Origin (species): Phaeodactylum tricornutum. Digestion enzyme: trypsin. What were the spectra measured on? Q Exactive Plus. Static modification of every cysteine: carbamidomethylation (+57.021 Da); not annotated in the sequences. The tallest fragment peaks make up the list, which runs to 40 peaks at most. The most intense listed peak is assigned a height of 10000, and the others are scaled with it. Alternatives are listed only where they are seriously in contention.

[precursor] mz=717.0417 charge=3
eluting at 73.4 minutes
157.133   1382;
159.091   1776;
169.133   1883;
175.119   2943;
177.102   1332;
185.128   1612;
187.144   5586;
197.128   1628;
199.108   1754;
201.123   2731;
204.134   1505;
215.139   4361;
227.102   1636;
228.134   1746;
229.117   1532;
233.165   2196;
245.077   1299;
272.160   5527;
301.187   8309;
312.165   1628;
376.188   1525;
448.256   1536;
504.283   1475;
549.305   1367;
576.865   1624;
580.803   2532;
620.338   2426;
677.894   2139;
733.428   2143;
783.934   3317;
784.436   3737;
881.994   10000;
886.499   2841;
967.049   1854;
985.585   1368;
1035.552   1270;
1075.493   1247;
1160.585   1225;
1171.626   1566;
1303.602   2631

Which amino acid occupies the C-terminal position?
Lysine (K)

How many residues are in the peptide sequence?
It has 19 residues.

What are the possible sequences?
1. KFDLPEDETLDILATFPGK (prob. 99%)

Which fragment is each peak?
* 204.13 = y2
* 301.19 = y3
* 448.26 = y4
* 549.31 = y5
* 620.34 = y6
* 733.43 = y7
* 504.28 = b4
* 1075.49 = b9
* 1303.60 = b11
* 376.19 = int(FDL)